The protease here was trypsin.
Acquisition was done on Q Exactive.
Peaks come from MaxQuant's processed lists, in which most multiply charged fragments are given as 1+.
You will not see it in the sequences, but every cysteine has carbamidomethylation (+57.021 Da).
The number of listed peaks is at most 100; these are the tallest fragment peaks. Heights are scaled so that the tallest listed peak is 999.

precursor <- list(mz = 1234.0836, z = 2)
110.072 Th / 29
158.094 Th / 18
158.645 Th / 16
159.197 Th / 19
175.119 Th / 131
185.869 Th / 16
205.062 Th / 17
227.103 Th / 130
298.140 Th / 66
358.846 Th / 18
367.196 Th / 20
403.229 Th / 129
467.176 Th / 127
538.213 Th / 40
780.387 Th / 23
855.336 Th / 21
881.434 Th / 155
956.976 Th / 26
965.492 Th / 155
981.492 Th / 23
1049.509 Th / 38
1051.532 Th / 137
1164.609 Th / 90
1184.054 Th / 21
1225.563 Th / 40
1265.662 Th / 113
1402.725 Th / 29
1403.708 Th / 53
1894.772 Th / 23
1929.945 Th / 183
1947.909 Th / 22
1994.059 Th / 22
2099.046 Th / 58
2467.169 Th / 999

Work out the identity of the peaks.
y1 +R at 175.119 | y3 +LD at 403.229 | y6 +YVD at 780.387 | y7 +T at 881.434 | y9 +AV at 1051.532 | y10 +L at 1164.609 | y11 +T at 1265.662 | y12 +H at 1402.725 | y17 at 1929.945 | y17^2 at 965.492 | y19^2 +PA at 1049.509 | b4 at 467.176 | b5 +A at 538.213 | y1-NH3 at 158.094 | y17-NH3^2 at 956.976 | parent-NH3^2 at 1225.563 | parent at 2467.169 | int EP at 227.103 | int EPA at 298.140 | H immonium at 110.072

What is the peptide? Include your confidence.
- (pyro)-QEEPAPEATEHTLAVTYVDLDR	0.99